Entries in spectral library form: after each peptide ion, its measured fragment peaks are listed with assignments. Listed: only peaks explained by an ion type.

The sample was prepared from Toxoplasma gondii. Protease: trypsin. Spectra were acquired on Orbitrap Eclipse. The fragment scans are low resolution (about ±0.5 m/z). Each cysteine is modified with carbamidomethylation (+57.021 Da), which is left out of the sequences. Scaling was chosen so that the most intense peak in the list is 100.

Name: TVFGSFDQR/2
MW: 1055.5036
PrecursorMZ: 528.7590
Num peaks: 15
120.16 30 F immonium
158.12 8 y1-NH3
173.15 100 a2
175.11 8 y1
201.15 34 b2
303.21 36 y2
418.25 7 y3
519.97 47 prec-H2O²⁺
565.35 8 y4
652.43 20 y5
653.46 9 y5 13C
709.44 36 y6
710.44 13 y6 13C
856.50 83 y7
857.49 39 y7 13C
Match confidence: secure, 99%

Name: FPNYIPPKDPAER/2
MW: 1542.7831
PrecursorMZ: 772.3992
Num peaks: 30
175.07 4 y1
217.15 4 a2
245.20 3 b2
341.24 2 b3-H2O
359.18 5 b3
375.24 14 y3
376.23 3 y3 13C
455.40 15 y8²⁺
472.29 47 y4
473.30 10 y4 13C
494.29 11 a4
504.25 2 b4-H2O
522.27 20 b4
523.35 5 b4 13C
607.36 20 a5
618.39 5 b5-NH3
619.41 2 b5-NH3 13C
635.39 18 b5
636.41 6 b5 13C
650.59 2 y11²⁺
699.24 10 y12²⁺
909.57 100 y8
910.58 38 y8 13C
940.60 4 b8-NH3
941.66 2 b8-NH3 13C
1022.70 7 y9
1023.71 3 y9 13C
1072.65 6 b9
1073.67 3 b9 13C
1185.72 2 y10
Match confidence: secure, 99%

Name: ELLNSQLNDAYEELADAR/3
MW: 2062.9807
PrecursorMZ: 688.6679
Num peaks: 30
136.07 98 Y immonium
175.19 18 y1
215.18 24 a2
228.15 15 y2-H2O
243.14 25 b2
246.12 84 y2
356.19 12 b3
361.20 28 y3
432.30 57 y4
433.28 16 y4 13C
470.28 14 b4
539.28 20 b5-H2O
545.31 55 y5
546.39 18 y5 13C
557.39 18 b5
667.35 16 b6-H2O
674.47 93 y6
675.45 32 y6 13C
685.38 21 b6
751.47 12 b13-H2O²⁺
780.43 12 b7-H2O
781.53 16 b7-NH3
785.39 22 y7-H2O
803.48 100 y7
804.48 42 y7 13C
966.60 76 y8
967.53 40 y8 13C
1027.62 20 b9
1037.54 15 y9
1098.69 20 b10
Match confidence: secure, 99%

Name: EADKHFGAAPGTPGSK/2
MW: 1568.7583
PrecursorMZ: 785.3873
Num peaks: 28
110.05 18 H immonium
129.14 37 y1-H2O
234.10 14 y2
370.28 18 y4-H2O
388.29 100 y4
389.18 29 y4 13C
546.47 12 y6
581.43 16 b5
643.40 72 y7
644.40 18 y7 13C
700.45 17 a6
710.41 11 b6-H2O
714.41 31 y8
728.40 20 b6
767.51 43 b7-H2O or y9-H2O
776.37 58 prec-H2O²⁺
777.27 98 prec-NH3²⁺
842.53 29 y10
843.55 19 y10 13C
909.55 15 b9-H2O
927.52 39 b9
928.69 12 b9 13C
989.66 33 y11
990.75 16 y11 13C
1126.61 25 y12
1127.62 18 y12 13C
1182.60 15 b12
1183.57 13 b12 13C
Match confidence: secure, 99%

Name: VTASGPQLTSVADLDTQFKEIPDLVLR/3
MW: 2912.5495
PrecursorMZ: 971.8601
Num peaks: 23
173.12 13 a2
175.15 10 y1
183.11 15 b2-H2O
201.15 10 b2
254.16 10 b3-H2O
500.42 13 y4
712.50 33 y6
713.50 10 y6 13C
825.57 20 y7
833.85 41 y22³⁺ or b17-H2O²⁺
881.86 15 y24³⁺
901.70 15 y15²⁺
905.49 11 y25³⁺
936.93 21 y16²⁺
954.70 19 y8
966.22 13 prec-H2O³⁺
986.81 20 y17²⁺
1030.46 42 y18²⁺
1080.90 100 y19²⁺
1137.41 43 y20²⁺
1250.07 34 y22²⁺
1278.52 34 y23²⁺
1357.67 19 y11 or y25²⁺
Match confidence: secure, 99%